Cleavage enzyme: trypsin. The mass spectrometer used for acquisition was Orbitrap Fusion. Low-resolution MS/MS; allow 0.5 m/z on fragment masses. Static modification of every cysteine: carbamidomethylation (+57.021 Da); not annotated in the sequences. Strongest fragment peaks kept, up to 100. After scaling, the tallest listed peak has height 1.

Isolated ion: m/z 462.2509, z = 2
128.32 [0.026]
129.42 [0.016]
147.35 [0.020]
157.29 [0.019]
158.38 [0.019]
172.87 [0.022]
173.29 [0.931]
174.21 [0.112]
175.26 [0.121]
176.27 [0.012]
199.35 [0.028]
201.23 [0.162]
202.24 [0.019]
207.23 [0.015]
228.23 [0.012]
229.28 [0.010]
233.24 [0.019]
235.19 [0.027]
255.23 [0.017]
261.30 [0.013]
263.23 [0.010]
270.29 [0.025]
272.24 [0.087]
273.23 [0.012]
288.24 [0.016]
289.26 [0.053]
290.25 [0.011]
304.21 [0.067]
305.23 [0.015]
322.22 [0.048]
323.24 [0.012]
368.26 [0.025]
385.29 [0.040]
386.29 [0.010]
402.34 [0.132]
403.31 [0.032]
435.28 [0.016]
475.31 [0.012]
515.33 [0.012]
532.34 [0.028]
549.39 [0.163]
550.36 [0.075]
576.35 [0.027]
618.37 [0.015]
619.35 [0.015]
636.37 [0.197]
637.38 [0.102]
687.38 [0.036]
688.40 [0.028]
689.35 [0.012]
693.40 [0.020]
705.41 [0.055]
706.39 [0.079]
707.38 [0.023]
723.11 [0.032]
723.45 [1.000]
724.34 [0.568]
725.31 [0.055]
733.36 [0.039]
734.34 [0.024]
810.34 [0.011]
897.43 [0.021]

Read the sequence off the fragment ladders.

Neutral precursor mass: 922.487 Da, from m/z 462.2509 at charge 2+.

The y series goes from the C-terminus, and its starting value is water plus a proton (19.018):
y1 175.26: +156.24 = R
y2 289.26: +114.00 = N
y3 402.34: +113.08 = L/I
y4 549.39: +147.05 = F
y5 636.37: +86.98 = S
y6 723.45: +87.08 = S
From: last y ion; to: whole peptide (MH+); difference: 200.04 = a gap (could be A + E, or L/I + S, or T + V, in either order)

Sequence with mass gaps: <gap 200.04>SSFLNR. L is written for L/I.

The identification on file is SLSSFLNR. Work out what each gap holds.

- SL: calculated 200.116, observed 200.04
Peptide mass: 922.487 Da (calculated).

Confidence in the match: 99%
Fragment assignments:
175.26: y1
289.26: y2
402.34: y3
549.39: y4
636.37: y5
723.45: y6
201.23: b2
272.24: y2-NH3
385.29: y3-NH3
532.34: y4-NH3
705.41: y6-H2O
706.39: y6-NH3
270.29: b3-H2O
173.29: a2
386.29: y3-NH3 13C
403.31: y3 13C
550.36: y4 13C
637.38: y5 13C
707.38: y6-NH3 13C
724.34: y6 13C